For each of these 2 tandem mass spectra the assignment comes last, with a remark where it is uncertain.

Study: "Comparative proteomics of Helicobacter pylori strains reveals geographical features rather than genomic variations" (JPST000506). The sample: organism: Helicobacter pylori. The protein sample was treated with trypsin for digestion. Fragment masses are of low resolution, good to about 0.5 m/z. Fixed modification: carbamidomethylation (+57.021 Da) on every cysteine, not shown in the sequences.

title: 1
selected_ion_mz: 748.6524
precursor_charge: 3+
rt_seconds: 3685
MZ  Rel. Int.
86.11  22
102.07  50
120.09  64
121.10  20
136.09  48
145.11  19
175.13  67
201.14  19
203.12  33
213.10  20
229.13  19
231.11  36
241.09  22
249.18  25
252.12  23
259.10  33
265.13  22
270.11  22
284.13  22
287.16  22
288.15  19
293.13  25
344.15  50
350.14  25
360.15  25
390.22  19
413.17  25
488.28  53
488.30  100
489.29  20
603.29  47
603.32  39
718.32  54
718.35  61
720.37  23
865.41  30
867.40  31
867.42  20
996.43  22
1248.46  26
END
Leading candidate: ATEEIYEGFADMFDDLAER, carrying a sodium ion in place of a proton (+21.982 Da) at an undetermined site (40%)
Matched peaks: 86.11 (immonium L/I) | 120.09 (immonium F) | 136.09 (immonium Y) | 145.11 (a2) | 175.13 (y1) | 284.13 (b3-H2O) | 287.16 (y2-NH3) | 360.15 (y6++) | 413.17 (b4-H2O) | 488.30 (y4) | 489.29 (y4 13C) | 603.29 (y5) | 718.35 (y6) | 865.41 (y7) | 996.43 (y8) | 1248.46 (b11)

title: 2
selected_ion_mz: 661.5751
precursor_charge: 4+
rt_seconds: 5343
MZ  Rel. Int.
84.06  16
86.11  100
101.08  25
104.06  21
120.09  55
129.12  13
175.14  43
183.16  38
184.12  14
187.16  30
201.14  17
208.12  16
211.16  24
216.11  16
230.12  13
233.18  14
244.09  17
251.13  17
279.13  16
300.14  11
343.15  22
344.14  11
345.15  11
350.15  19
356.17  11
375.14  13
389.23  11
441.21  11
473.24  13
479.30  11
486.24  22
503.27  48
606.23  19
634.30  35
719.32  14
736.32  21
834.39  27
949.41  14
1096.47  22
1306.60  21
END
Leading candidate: ITNEMFIQMTKPIFDSLMNVDR (85%)
Modified residues: none
Theoretical neutral mass: 2642.2907 Da
Precursor error: -7.3 ppm
Share of listed intensity explained: 57%
Order not shown by the fragments: I1-F6, I7-T10, P12-I13, S16-L17, V20-D21
Matched peaks: 86.11 (immonium L/I) | 104.06 (immonium M) | 120.09 (immonium F) | 175.14 (y1) | 187.16 (a2) | 389.23 (y3) | 441.21 (b4-NH3) | 479.30 (y12+++) | 486.24 (y4-NH3) | 503.27 (y4) | 634.30 (y5) | 719.32 (b6-NH3) | 736.32 (b6) | 834.39 (y7) | 949.41 (y8) | 1096.47 (y9) | 1306.60 (y11)